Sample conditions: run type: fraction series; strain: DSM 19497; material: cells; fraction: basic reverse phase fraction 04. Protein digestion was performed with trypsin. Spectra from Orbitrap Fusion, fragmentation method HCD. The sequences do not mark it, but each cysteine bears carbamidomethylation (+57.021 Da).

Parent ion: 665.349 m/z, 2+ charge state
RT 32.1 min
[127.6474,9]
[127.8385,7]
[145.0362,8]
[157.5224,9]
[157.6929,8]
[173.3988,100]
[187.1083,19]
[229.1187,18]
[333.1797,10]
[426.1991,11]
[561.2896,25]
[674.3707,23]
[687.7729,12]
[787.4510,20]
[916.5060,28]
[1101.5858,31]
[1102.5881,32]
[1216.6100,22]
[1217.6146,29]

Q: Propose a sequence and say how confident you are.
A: IDGQELILDGQ(+0.98)K (probable)

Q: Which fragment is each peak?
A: [(229.1187, "b2"), (333.1797, "y3"), (561.2896, "y5"), (674.3707, "y6"), (787.4510, "y7"), (916.5060, "y8"), (1101.5858, "y10"), (1102.5881, "y10 M+1"), (1216.6100, "y11"), (1217.6146, "y11 M+1")]